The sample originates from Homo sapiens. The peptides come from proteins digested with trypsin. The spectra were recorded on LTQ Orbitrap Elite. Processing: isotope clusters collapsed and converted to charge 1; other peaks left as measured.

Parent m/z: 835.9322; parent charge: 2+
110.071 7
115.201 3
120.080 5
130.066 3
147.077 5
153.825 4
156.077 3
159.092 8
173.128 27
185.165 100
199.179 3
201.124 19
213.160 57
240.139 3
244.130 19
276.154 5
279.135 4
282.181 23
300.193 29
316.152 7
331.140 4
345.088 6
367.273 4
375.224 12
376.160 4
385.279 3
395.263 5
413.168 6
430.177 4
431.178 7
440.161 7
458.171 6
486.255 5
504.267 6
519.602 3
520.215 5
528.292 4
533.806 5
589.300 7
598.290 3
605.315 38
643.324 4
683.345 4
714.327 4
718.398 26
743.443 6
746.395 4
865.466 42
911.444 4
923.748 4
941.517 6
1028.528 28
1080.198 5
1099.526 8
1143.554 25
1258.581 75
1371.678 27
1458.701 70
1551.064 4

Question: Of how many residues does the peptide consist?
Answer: Number of residues: 14.

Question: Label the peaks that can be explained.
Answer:
- 120.080: imm F
- 173.128: internal LS-CO
- 185.165: a2
- 201.124: internal LS
- 213.160: b2
- 276.154: y2
- 282.181: b3-H2O
- 300.193: b3
- 316.152: internal SLD
- 375.224: y3
- 395.263: b4-H2O
- 431.178: internal SLDD
- 486.255: y4-H2O
- 504.267: y4
- 605.315: y5
- 643.324: b6
- 718.398: y6
- 865.466: y7
- 1028.528: y8
- 1143.554: y9
- 1258.581: y10
- 1371.678: y11
- 1458.701: y12

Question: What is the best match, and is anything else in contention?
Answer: VLSLDDYFITEVEK
Estimated probability: 0.99

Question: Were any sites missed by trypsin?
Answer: Zero missed sites.

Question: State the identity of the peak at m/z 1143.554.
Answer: The signal at m/z 1143.554 corresponds to y9, namely the last 9 residues (DYFITEVEK), charge 1+.

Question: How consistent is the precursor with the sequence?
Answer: The theoretical value, m/z 835.9298, yields a relative error of +2.9 ppm.